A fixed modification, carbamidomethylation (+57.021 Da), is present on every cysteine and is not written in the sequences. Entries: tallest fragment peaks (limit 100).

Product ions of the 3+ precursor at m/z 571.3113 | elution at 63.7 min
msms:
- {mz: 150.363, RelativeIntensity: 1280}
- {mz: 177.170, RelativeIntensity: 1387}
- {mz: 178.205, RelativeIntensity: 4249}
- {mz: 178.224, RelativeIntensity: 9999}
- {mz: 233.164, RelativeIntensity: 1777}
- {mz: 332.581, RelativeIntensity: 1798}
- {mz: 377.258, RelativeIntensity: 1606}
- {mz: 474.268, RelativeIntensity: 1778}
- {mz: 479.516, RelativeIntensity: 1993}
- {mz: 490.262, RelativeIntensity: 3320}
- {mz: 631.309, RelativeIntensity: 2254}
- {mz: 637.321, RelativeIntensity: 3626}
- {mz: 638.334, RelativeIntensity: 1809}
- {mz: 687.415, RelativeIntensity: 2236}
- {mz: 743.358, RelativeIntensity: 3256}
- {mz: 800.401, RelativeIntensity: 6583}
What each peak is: y4 = 490.262, y5 +F = 637.321, y6 +Y = 800.401, b4 = 474.268
Best match: KPFTPVK(+114.04)YFSIDR - 0.80 or K(+114.04)PFTPVKYFSIDR - 0.10
Same sequence; the site is what is uncertain.
Protein: Phenylalanine--tRNA ligase alpha subunit (FARSA, Q9Y285); Protein's organism: Homo sapiens; Neutral mass: 1710.912 Da

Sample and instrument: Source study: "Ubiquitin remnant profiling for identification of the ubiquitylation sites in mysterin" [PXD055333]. Organism: Homo sapiens. Conditions of this sample: strain: HEK293T; material: cells; extract: K-ε-GG ubiquitin remnant peptide enrichment. Digest: trypsin. The instrument was Orbitrap Fusion Lumos, and the fragmentation method was HCD.